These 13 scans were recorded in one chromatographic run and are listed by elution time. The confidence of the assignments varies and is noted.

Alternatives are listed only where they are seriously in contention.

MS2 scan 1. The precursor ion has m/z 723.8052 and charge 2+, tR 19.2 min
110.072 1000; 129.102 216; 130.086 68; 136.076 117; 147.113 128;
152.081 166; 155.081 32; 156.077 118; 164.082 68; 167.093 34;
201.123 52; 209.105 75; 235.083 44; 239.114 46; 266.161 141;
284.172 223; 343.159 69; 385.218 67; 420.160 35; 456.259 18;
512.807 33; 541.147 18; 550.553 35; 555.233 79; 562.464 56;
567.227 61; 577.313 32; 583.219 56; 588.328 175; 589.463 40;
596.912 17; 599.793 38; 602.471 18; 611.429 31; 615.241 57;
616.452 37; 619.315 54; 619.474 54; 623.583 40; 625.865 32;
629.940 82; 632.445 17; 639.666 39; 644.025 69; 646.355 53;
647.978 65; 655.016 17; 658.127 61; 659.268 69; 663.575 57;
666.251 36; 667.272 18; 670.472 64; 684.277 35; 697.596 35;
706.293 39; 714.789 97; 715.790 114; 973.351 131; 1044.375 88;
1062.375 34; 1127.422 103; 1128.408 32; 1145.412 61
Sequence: no confident match

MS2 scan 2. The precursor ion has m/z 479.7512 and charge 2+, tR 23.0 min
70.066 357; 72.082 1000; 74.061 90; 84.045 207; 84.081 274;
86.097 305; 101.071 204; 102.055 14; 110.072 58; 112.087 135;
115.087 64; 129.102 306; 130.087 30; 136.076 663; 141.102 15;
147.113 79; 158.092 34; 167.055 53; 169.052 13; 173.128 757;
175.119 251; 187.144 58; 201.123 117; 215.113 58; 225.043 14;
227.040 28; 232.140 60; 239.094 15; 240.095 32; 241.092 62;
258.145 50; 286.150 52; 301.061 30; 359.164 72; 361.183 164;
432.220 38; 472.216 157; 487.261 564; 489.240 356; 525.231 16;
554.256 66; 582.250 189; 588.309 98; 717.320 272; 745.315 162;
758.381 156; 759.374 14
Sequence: TVGVDPSQR
ID confidence: 0.45
Annotated peaks:
70.066 357 <P immonium>; 72.082 1000 <V immonium>; 74.061 90 <a1>; 84.045 207 <Q-NH3 immonium>; 84.081 274 <n/a>;
86.097 305 <n/a>; 101.071 204 <Q immonium>; 102.055 14 <n/a>; 110.072 58 <n/a>; 112.087 135 <R-NH3 immonium>;
115.087 64 <n/a>; 129.102 306 <n/a>; 130.087 30 <n/a>; 136.076 663 <n/a>; 141.102 15 <n/a>;
147.113 79 <n/a>; 158.092 34 <y1-NH3>; 167.055 53 <n/a>; 169.052 13 <n/a>; 173.128 757 <a2>;
175.119 251 <y1>; 187.144 58 <n/a>; 201.123 117 <b2>; 215.113 58 <n/a>; 225.043 14 <n/a>;
227.040 28 <n/a>; 232.140 60 <n/a>; 239.094 15 <n/a>; 240.095 32 <n/a>; 241.092 62 <n/a>;
258.145 50 <b3>; 286.150 52 <y2-NH3>; 301.061 30 <n/a>; 359.164 72 <n/a>; 361.183 164 <n/a>;
432.220 38 <n/a>; 472.216 157 <n/a>; 487.261 564 <y4>; 489.240 356 <n/a>; 525.231 16 <n/a>;
554.256 66 <n/a>; 582.250 189 <n/a>; 588.309 98 <n/a>; 717.320 272 <n/a>; 745.315 162 <n/a>;
758.381 156 <y7>; 759.374 14 <n/a>

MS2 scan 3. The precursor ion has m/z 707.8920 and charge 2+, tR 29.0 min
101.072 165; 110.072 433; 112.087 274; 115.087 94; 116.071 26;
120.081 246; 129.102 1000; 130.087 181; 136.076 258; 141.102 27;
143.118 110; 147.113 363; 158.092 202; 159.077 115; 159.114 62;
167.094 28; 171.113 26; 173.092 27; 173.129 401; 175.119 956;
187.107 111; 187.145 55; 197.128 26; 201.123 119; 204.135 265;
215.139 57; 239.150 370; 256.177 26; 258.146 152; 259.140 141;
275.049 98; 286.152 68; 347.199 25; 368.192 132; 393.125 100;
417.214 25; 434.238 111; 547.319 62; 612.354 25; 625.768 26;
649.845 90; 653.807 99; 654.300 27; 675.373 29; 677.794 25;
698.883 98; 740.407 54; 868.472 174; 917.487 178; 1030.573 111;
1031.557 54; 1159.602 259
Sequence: VRELNQQISATR
ID confidence: 0.99
Modified residues: none
Precursor error: +0.4 ppm
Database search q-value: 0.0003
Annotated peaks:
101.072 165 <Q immonium>; 110.072 433 <n/a>; 112.087 274 <R-NH3 immonium>; 115.087 94 <n/a>; 116.071 26 <n/a>;
120.081 246 <n/a>; 129.102 1000 <n/a>; 130.087 181 <n/a>; 136.076 258 <n/a>; 141.102 27 <n/a>;
143.118 110 <n/a>; 147.113 363 <n/a>; 158.092 202 <y1-NH3>; 159.077 115 <n/a>; 159.114 62 <n/a>;
167.094 28 <n/a>; 171.113 26 <n/a>; 173.092 27 <n/a>; 173.129 401 <n/a>; 175.119 956 <y1>;
187.107 111 <n/a>; 187.145 55 <n/a>; 197.128 26 <n/a>; 201.123 119 <n/a>; 204.135 265 <n/a>;
215.139 57 <n/a>; 239.150 370 <b2-NH3>; 256.177 26 <b2>; 258.146 152 <n/a>; 259.140 141 <y2-NH3>;
275.049 98 <n/a>; 286.152 68 <n/a>; 347.199 25 <y3>; 368.192 132 <b3-NH3>; 393.125 100 <n/a>;
417.214 25 <y4-NH3>; 434.238 111 <y4>; 547.319 62 <y5>; 612.354 25 <b5>; 625.768 26 <n/a>;
649.845 90 <y11-NH3^2+>; 653.807 99 <n/a>; 654.300 27 <n/a>; 675.373 29 <y6>; 677.794 25 <n/a>;
698.883 98 <parent-H2O^2+>; 740.407 54 <b6>; 868.472 174 <b7>; 917.487 178 <y8>; 1030.573 111 <y9>;
1031.557 54 <n/a>; 1159.602 259 <y10>

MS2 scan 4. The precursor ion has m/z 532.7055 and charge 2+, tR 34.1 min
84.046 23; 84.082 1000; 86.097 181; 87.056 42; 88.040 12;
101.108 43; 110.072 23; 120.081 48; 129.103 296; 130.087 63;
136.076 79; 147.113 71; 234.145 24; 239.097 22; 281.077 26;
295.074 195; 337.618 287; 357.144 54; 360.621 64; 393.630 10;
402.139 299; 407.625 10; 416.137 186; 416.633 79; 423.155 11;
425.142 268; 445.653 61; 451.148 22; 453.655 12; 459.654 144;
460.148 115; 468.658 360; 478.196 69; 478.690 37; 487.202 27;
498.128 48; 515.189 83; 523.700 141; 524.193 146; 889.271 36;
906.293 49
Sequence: no peptide assigned

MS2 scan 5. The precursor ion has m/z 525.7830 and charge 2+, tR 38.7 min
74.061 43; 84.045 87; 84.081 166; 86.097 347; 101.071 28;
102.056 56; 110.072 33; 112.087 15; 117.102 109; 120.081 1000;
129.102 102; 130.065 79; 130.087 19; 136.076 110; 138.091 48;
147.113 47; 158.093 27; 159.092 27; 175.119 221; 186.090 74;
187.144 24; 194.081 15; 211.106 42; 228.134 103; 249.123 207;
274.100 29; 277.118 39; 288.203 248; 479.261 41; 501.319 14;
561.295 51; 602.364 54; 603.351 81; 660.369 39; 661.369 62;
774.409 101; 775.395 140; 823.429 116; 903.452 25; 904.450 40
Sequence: VQYVSADLR
ID confidence: 0.90
Modified residues: none
Precursor error: +0.8 ppm
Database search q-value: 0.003
Annotated peaks:
74.061 43 <n/a>; 84.045 87 <Q-NH3 immonium>; 84.081 166 <n/a>; 86.097 347 <L/I immonium>; 101.071 28 <Q immonium>;
102.056 56 <n/a>; 110.072 33 <n/a>; 112.087 15 <R-NH3 immonium>; 117.102 109 <n/a>; 120.081 1000 <n/a>;
129.102 102 <n/a>; 130.065 79 <n/a>; 130.087 19 <n/a>; 136.076 110 <Y immonium>; 138.091 48 <n/a>;
147.113 47 <n/a>; 158.093 27 <y1-NH3>; 159.092 27 <n/a>; 175.119 221 <y1>; 186.090 74 <n/a>;
187.144 24 <n/a>; 194.081 15 <n/a>; 211.106 42 <b2-NH3>; 228.134 103 <b2>; 249.123 207 <n/a>;
274.100 29 <n/a>; 277.118 39 <n/a>; 288.203 248 <y2>; 479.261 41 <n/a>; 501.319 14 <n/a>;
561.295 51 <y5>; 602.364 54 <n/a>; 603.351 81 <n/a>; 660.369 39 <y6>; 661.369 62 <n/a>;
774.409 101 <n/a>; 775.395 140 <n/a>; 823.429 116 <y7>; 903.452 25 <n/a>; 904.450 40 <n/a>

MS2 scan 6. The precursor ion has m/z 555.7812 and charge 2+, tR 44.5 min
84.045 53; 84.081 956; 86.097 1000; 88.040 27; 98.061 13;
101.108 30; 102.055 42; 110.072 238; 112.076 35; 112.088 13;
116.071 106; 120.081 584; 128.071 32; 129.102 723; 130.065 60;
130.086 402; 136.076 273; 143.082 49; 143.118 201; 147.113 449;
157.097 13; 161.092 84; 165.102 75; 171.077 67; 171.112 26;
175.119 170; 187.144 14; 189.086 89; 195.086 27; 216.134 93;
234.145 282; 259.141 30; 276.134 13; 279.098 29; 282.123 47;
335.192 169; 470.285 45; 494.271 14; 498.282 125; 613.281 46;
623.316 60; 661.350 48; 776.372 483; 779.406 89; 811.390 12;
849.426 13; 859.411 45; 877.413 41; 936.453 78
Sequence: no reliable match

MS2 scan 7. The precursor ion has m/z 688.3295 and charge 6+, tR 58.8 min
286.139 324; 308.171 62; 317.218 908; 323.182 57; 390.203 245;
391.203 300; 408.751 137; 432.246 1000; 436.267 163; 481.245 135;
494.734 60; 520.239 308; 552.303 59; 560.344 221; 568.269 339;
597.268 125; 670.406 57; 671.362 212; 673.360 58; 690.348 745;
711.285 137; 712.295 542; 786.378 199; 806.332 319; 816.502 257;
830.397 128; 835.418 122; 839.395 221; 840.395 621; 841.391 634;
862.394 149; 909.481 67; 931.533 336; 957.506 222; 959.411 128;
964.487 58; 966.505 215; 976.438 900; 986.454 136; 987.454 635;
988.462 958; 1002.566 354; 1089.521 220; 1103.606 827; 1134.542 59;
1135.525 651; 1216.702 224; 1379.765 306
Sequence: not identified

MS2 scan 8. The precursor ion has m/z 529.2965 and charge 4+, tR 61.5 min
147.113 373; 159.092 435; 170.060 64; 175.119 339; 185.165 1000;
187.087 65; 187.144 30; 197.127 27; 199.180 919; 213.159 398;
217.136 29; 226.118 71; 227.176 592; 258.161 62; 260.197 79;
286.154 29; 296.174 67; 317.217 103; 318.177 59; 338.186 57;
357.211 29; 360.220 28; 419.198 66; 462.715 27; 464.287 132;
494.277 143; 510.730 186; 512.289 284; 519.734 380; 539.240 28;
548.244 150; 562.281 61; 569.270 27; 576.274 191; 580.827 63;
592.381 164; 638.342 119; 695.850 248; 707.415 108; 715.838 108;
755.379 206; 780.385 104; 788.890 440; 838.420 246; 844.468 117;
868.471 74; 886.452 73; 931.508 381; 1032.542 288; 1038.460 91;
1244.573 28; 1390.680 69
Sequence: VLLLVWDDKTSHDKFGIK
ID confidence: 0.99
Modified residues: none
Precursor error: -0.1 ppm
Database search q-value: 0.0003
Annotated peaks:
147.113 373 <y1>; 159.092 435 <W immonium>; 170.060 64 <n/a>; 175.119 339 <n/a>; 185.165 1000 <a2>;
187.087 65 <n/a>; 187.144 30 <n/a>; 197.127 27 <n/a>; 199.180 919 <int. LL-CO>; 213.159 398 <b2>;
217.136 29 <n/a>; 226.118 71 <n/a>; 227.176 592 <int. LL>; 258.161 62 <int. VW-CO>; 260.197 79 <y2>;
286.154 29 <int. VW>; 296.174 67 <n/a>; 317.217 103 <y3>; 318.177 59 <n/a>; 338.186 57 <n/a>;
357.211 29 <n/a>; 360.220 28 <n/a>; 419.198 66 <n/a>; 462.715 27 <n/a>; 464.287 132 <y4>;
494.277 143 <n/a>; 510.730 186 <n/a>; 512.289 284 <n/a>; 519.734 380 <n/a>; 539.240 28 <n/a>;
548.244 150 <n/a>; 562.281 61 <n/a>; 569.270 27 <n/a>; 576.274 191 <n/a>; 580.827 63 <y10^2+>;
592.381 164 <y5>; 638.342 119 <y11^2+>; 695.850 248 <y12^2+>; 707.415 108 <y6>; 715.838 108 <n/a>;
755.379 206 <n/a>; 780.385 104 <y13-NH3^2+>; 788.890 440 <y13^2+>; 838.420 246 <y14^2+>; 844.468 117 <y7>;
868.471 74 <n/a>; 886.452 73 <y15-NH3^2+>; 931.508 381 <y8>; 1032.542 288 <y9>; 1038.460 91 <n/a>;
1244.573 28 <n/a>; 1390.680 69 <y12>

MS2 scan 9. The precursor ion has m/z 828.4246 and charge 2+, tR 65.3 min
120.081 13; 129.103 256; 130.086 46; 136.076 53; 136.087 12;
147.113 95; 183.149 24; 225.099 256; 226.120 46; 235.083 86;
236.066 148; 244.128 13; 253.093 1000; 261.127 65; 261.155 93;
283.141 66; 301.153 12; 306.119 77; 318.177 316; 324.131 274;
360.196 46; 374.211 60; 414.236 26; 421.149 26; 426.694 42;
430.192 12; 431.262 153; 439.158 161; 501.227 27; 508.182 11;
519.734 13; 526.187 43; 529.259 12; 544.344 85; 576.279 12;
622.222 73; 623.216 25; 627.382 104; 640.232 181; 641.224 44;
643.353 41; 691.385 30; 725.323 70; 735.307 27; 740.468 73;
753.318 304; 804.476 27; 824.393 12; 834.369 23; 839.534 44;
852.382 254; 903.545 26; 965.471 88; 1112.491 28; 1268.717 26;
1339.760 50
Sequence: DHADSNIVIM(ox)LIGNK
ID confidence: 0.99
Modified residues: oxidation on M10
Precursor error: -0.1 ppm
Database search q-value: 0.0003
Annotated peaks:
120.081 13 <n/a>; 129.103 256 <y1-H2O>; 130.086 46 <y1-NH3>; 136.076 53 <n/a>; 136.087 12 <n/a>;
147.113 95 <y1>; 183.149 24 <n/a>; 225.099 256 <a2>; 226.120 46 <n/a>; 235.083 86 <b2-H2O>;
236.066 148 <n/a>; 244.128 13 <y2-NH3>; 253.093 1000 <b2>; 261.127 65 <int. IM(ox)>; 261.155 93 <y2>;
283.141 66 <n/a>; 301.153 12 <y3-NH3>; 306.119 77 <b3-H2O>; 318.177 316 <y3>; 324.131 274 <b3>;
360.196 46 <int. VIM(ox)>; 374.211 60 <int. IM(ox)L>; 414.236 26 <y4-NH3>; 421.149 26 <b4-H2O>; 426.694 42 <b8^2+>;
430.192 12 <int. DSNI>; 431.262 153 <y4>; 439.158 161 <b4>; 501.227 27 <n/a>; 508.182 11 <b5-H2O>;
519.734 13 <n/a>; 526.187 43 <b5>; 529.259 12 <n/a>; 544.344 85 <y5>; 576.279 12 <n/a>;
622.222 73 <b6-H2O>; 623.216 25 <b6-NH3>; 627.382 104 <y6-CH4SO>; 640.232 181 <b6>; 641.224 44 <n/a>;
643.353 41 <n/a>; 691.385 30 <y6>; 725.323 70 <a7>; 735.307 27 <b7-H2O>; 740.468 73 <y7-CH4SO>;
753.318 304 <b7>; 804.476 27 <y7>; 824.393 12 <a8>; 834.369 23 <b8-H2O>; 839.534 44 <y8-CH4SO>;
852.382 254 <b8>; 903.545 26 <y8>; 965.471 88 <b9>; 1112.491 28 <b10>; 1268.717 26 <y12-CH4SO>;
1339.760 50 <y13-CH4SO>

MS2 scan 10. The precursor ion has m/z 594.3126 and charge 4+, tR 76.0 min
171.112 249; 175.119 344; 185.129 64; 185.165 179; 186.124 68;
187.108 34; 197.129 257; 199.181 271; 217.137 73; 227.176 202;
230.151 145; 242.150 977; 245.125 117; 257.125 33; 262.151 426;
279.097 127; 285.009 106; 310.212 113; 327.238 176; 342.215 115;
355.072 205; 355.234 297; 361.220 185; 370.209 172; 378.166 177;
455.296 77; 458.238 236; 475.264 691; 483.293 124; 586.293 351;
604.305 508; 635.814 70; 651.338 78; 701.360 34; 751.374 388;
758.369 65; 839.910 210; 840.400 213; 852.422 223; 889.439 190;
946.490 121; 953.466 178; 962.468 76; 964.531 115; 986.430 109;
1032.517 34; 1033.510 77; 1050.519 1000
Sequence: unassigned

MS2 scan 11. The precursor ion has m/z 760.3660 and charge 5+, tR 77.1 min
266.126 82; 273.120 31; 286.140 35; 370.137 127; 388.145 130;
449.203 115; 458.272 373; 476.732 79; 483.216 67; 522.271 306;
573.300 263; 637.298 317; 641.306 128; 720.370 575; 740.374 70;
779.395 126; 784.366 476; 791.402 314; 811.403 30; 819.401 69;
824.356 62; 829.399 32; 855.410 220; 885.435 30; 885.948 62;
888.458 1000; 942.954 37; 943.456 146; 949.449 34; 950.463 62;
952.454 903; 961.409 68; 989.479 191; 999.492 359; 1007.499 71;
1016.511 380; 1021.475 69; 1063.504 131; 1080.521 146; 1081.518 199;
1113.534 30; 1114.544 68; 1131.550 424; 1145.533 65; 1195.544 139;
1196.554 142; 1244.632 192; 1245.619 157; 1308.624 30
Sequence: YGLDGNTIDFIGHAVALHTNDQHLDQPAFDTVM(ox)R
ID confidence: 0.90
Modified residues: oxidation on M33
Precursor error: +0.9 ppm
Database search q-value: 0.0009
Protein's organism: Arabidopsis thaliana
Annotated peaks:
266.126 82 <int. GHA>; 273.120 31 <int. GNT>; 286.140 35 <int. GLD>; 370.137 127 <n/a>; 388.145 130 <int. DGNT>;
449.203 115 <b4>; 458.272 373 <y4-CH4SO>; 476.732 79 <y8^2+>; 483.216 67 <n/a>; 522.271 306 <y4>;
573.300 263 <y5-CH4SO>; 637.298 317 <y5>; 641.306 128 <n/a>; 720.370 575 <y6-CH4SO>; 740.374 70 <n/a>;
779.395 126 <n/a>; 784.366 476 <y6>; 791.402 314 <y7-CH4SO>; 811.403 30 <n/a>; 819.401 69 <n/a>;
824.356 62 <n/a>; 829.399 32 <n/a>; 855.410 220 <y7>; 885.435 30 <n/a>; 885.948 62 <n/a>;
888.458 1000 <y8-CH4SO>; 942.954 37 <n/a>; 943.456 146 <n/a>; 949.449 34 <b26^3+>; 950.463 62 <y25^3+>;
952.454 903 <y8>; 961.409 68 <n/a>; 989.479 191 <n/a>; 999.492 359 <n/a>; 1007.499 71 <n/a>;
1016.511 380 <y9-CH4SO>; 1021.475 69 <n/a>; 1063.504 131 <n/a>; 1080.521 146 <y9>; 1081.518 199 <n/a>;
1113.534 30 <n/a>; 1114.544 68 <n/a>; 1131.550 424 <y10-CH4SO>; 1145.533 65 <n/a>; 1195.544 139 <y10>;
1196.554 142 <y10 isotope>; 1244.632 192 <y11-CH4SO>; 1245.619 157 <n/a>; 1308.624 30 <y11>

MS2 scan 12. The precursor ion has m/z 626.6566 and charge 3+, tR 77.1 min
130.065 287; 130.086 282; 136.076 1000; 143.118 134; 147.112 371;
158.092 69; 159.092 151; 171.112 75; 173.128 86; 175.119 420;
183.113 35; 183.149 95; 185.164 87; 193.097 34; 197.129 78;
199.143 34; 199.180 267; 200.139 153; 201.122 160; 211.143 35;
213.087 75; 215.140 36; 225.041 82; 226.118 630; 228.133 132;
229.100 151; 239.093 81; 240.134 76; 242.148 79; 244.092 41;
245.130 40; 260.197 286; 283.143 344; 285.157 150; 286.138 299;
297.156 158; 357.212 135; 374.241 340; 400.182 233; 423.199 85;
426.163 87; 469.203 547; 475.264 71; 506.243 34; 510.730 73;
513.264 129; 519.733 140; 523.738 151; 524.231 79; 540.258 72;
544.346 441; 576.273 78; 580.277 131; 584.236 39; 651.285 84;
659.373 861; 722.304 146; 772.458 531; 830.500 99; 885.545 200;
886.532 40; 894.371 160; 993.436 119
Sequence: FYDPQAGDVLIDGINLK
ID confidence: 0.99
Modified residues: none
Precursor error: -4.8 ppm
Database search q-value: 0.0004
Annotated peaks:
130.065 287 <n/a>; 130.086 282 <y1-NH3>; 136.076 1000 <Y immonium>; 143.118 134 <int. GI-CO>; 147.112 371 <y1>;
158.092 69 <n/a>; 159.092 151 <n/a>; 171.112 75 <int. GI>; 173.128 86 <n/a>; 175.119 420 <n/a>;
183.113 35 <n/a>; 183.149 95 <n/a>; 185.164 87 <n/a>; 193.097 34 <n/a>; 197.129 78 <n/a>;
199.143 34 <n/a>; 199.180 267 <n/a>; 200.139 153 <int. IN-CO>; 201.122 160 <n/a>; 211.143 35 <n/a>;
213.087 75 <int. DP>; 215.140 36 <n/a>; 225.041 82 <n/a>; 226.118 630 <int. PQ>; 228.133 132 <int. IN>;
229.100 151 <n/a>; 239.093 81 <n/a>; 240.134 76 <n/a>; 242.148 79 <n/a>; 244.092 41 <int. AGD>;
245.130 40 <n/a>; 260.197 286 <y2>; 283.143 344 <a2>; 285.157 150 <int. GIN>; 286.138 299 <int. IDG>;
297.156 158 <int. PQA>; 357.212 135 <y3-NH3>; 374.241 340 <y3>; 400.182 233 <int. DGIN>; 423.199 85 <n/a>;
426.163 87 <b3>; 469.203 547 <int. PQAGD>; 475.264 71 <n/a>; 506.243 34 <n/a>; 510.730 73 <n/a>;
513.264 129 <n/a>; 519.733 140 <n/a>; 523.738 151 <n/a>; 524.231 79 <n/a>; 540.258 72 <n/a>;
544.346 441 <y5>; 576.273 78 <n/a>; 580.277 131 <n/a>; 584.236 39 <n/a>; 651.285 84 <b5>;
659.373 861 <y6>; 722.304 146 <b6>; 772.458 531 <y7>; 830.500 99 <n/a>; 885.545 200 <y8>;
886.532 40 <n/a>; 894.371 160 <b8>; 993.436 119 <b9>

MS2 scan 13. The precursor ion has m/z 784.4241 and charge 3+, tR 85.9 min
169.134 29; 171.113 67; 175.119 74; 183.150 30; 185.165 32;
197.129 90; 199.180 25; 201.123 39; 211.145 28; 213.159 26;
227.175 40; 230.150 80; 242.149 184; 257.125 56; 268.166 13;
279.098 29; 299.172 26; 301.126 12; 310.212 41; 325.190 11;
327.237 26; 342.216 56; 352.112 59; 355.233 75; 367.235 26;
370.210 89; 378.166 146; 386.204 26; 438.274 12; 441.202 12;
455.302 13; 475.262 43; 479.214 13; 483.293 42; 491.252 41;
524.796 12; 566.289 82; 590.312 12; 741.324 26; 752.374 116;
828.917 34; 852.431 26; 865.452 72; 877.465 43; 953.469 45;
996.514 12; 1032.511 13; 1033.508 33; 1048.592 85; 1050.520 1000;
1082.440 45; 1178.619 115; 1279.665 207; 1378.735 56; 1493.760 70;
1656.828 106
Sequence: GALGALLVYDVTKPTTFENVSR
ID confidence: 0.99
Modified residues: none
Precursor error: -1.2 ppm
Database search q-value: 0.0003
Annotated peaks:
169.134 29 <n/a>; 171.113 67 <int. LG>; 175.119 74 <y1>; 183.150 30 <n/a>; 185.165 32 <int. LV-CO>;
197.129 90 <n/a>; 199.180 25 <int. LL-CO>; 201.123 39 <int. VT>; 211.145 28 <n/a>; 213.159 26 <int. LV>;
227.175 40 <int. LL>; 230.150 80 <int. TK>; 242.149 184 <b3>; 257.125 56 <n/a>; 268.166 13 <n/a>;
279.098 29 <int. YD>; 299.172 26 <b4>; 301.126 12 <n/a>; 310.212 41 <n/a>; 325.190 11 <n/a>;
327.237 26 <n/a>; 342.216 56 <a5>; 352.112 59 <n/a>; 355.233 75 <int. LGAL>; 367.235 26 <n/a>;
370.210 89 <b5>; 378.166 146 <int. VYD>; 386.204 26 <n/a>; 438.274 12 <n/a>; 441.202 12 <n/a>;
455.302 13 <a6>; 475.262 43 <y4>; 479.214 13 <int. YDVT>; 483.293 42 <b6>; 491.252 41 <int. LVYD>;
524.796 12 <n/a>; 566.289 82 <n/a>; 590.312 12 <n/a>; 741.324 26 <n/a>; 752.374 116 <n/a>;
828.917 34 <y14^2+>; 852.431 26 <n/a>; 865.452 72 <n/a>; 877.465 43 <n/a>; 953.469 45 <y8>;
996.514 12 <n/a>; 1032.511 13 <y9-H2O>; 1033.508 33 <n/a>; 1048.592 85 <n/a>; 1050.520 1000 <y9>;
1082.440 45 <n/a>; 1178.619 115 <y10>; 1279.665 207 <y11>; 1378.735 56 <y12>; 1493.760 70 <y13>;
1656.828 106 <y14>

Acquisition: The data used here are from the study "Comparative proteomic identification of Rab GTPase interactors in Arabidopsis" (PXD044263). Organism: Arabidopsis thaliana. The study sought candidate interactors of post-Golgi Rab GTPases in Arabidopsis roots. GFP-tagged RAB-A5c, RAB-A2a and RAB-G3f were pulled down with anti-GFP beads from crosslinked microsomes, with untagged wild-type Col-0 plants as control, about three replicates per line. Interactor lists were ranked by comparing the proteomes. Recorded for this sample: strain: Col-0; material: roots; treatment: naphthyl acetic acid; dose: 5 µM; time: 3 days after treatment (17 days growth); medium: 0.3x Murashige and Skoog, 1% sucrose, liquid; extract: anti-GFP co-immunoprecipitation of crosslinked microsomes. Digest: trypsin. These spectra were measured on Q Exactive.